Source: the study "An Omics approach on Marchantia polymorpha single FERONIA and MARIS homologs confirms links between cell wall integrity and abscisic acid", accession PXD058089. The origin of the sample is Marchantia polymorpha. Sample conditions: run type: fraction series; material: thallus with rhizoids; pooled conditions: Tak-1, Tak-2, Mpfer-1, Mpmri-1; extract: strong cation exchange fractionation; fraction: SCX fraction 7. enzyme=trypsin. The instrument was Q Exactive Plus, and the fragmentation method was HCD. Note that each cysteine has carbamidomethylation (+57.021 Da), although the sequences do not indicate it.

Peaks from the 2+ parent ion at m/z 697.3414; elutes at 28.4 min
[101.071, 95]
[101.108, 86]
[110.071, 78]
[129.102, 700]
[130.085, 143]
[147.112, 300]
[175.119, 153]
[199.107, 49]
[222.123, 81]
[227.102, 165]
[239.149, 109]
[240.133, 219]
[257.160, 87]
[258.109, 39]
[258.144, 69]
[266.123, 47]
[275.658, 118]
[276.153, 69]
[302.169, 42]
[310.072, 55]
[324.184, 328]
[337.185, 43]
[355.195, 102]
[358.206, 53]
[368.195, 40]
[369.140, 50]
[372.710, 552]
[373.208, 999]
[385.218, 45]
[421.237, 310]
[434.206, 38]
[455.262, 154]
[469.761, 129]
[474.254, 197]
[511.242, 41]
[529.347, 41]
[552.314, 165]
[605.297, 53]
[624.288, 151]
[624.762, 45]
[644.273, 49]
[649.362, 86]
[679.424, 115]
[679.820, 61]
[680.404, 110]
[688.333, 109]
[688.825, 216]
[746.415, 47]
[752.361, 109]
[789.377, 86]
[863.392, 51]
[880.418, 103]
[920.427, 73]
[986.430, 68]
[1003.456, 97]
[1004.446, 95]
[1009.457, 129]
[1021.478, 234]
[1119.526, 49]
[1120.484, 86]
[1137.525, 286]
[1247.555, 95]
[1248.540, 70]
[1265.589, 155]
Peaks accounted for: 147.112 y1+, 276.153 y2+, 373.208 y3+, 474.254 y4+, 605.297 y5+, 752.361 y6+, 880.418 y7+, 1009.457 y8+, 1137.525 y9+, 1265.589 y10+, 257.160 b2+, 385.218 b3+, 789.377 b6+, 920.427 b7+, 1021.478 b8+, 511.242 b8++, 1247.555 b10+, 624.288 b10++, 129.102 y1-H2O+, 130.085 y1-NH3+, 258.144 y2-H2O+, 355.195 y3-H2O+, 863.392 y7-NH3+, 1119.526 y9-H2O+, 1120.484 y9-NH3+, 1248.540 y10-NH3+, 239.149 b2-H2O+, 240.133 b2-NH3+, 368.195 b3-NH3+, 1003.456 b8-H2O+, 1004.446 b8-NH3+, 101.108 a1+, 688.333 parent-H2O++, 688.825 parent-NH3++, 199.107 int(TP), 227.102 int(PE), 258.109 int(QE), 101.071 imm. Q
Rank 1: KQQEQFMTPEK
Confidence in the match: 99%
Could also be: nothing close
Modifications: none | Theoretical neutral mass: 1392.6708 Da | Precursor error: -1.8 ppm | Cleavages seen: 10 of 10 | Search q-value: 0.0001 | Source protein: Uncharacterized protein (AXG93_1027s1030, A0A176W3B3) | Position in protein: 24-34 | Residues the ladder does not order: none